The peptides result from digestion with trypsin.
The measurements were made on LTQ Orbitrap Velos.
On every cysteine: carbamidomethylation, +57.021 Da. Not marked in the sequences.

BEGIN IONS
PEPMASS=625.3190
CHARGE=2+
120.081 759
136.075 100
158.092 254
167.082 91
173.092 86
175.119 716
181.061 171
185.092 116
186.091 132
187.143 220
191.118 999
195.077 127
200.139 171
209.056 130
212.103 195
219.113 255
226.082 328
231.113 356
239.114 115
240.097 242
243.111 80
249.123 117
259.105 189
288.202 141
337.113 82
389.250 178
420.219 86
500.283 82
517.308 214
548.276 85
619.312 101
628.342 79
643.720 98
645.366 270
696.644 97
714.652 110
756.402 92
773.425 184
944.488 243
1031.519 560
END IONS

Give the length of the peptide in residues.
11 amino acid residues.

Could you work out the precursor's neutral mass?
Take the m/z, subtract 1.00728, multiply what remains by 2, and you get 1248.623 Da.

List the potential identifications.
AFSGNQQQTIR
Conf.: confident

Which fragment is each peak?
* 120.08 = immonium F
* 158.09 = y1-NH3
* 175.12 = y1
* 191.12 = a2
* 219.11 = b2
* 259.11 = internal SGN
* 288.20 = y2
* 389.25 = y3
* 500.28 = y4-NH3
* 517.31 = y4
* 628.34 = y5-NH3
* 645.37 = y5
* 756.40 = y6-NH3
* 773.43 = y6
* 944.49 = y8
* 1031.52 = y9

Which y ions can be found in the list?
y1, y2, y3, y4, y5, y6, y8 and y9.

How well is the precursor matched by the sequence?
Calculated m/z 625.3178 implies an error of +1.9 ppm.